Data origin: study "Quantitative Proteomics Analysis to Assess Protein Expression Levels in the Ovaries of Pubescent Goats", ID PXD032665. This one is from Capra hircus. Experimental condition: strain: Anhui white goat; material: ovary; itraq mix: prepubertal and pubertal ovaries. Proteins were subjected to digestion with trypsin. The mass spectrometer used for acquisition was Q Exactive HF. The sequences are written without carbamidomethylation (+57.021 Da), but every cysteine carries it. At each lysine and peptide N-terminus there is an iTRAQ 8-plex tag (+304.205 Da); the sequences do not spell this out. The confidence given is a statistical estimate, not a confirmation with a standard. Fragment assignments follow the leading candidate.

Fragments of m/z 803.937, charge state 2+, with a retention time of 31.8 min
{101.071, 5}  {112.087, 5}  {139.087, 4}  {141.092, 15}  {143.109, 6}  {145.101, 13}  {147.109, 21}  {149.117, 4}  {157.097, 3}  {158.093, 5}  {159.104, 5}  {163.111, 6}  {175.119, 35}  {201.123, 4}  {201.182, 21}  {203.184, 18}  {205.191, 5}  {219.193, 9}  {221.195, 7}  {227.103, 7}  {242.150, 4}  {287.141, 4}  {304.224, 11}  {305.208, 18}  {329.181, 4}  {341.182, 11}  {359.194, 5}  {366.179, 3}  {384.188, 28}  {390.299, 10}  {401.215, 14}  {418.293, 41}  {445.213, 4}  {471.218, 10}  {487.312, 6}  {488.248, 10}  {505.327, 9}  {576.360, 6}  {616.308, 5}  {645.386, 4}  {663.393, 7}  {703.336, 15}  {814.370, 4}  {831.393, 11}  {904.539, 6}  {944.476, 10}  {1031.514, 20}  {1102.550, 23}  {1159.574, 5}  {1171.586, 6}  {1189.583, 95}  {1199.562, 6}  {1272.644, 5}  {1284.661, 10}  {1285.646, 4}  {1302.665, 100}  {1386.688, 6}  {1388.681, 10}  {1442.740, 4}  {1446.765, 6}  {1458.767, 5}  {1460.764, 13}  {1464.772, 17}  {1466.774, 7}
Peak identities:
y1: 175.119
y3: 401.215
y4: 488.248
y5: 616.308
y6: 703.336
y7: 831.393
y8: 944.476
y9: 1031.514
y10: 1102.550
y11: 1189.583
b1: 418.293
b2: 505.327
b3: 576.360
b4: 663.393
b6: 904.539
y1-NH3: 158.093
y2-NH3: 287.141
y3-NH3: 384.188
y4-NH3: 471.218
y7-NH3: 814.370
y11-H2O: 1171.586
b2-H2O: 487.312
b4-H2O: 645.386
a1: 390.299
internal SL: 201.123
internal PE: 227.103
internal LQ: 242.150
internal SLQ: 329.181
internal SASL: 359.194
Imm-Q: 101.071
Imm-R-NH3: 112.087
Top candidate: ISASLQSQSPER (99%)
Formula: C60[13C]7H115N20[15N]O24
Theoretical neutral mass: 1605.8629 Da
Explained intensity: 52%
Bond coverage: 10 of 11
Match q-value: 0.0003
Residues whose order the peaks leave open: P10-E11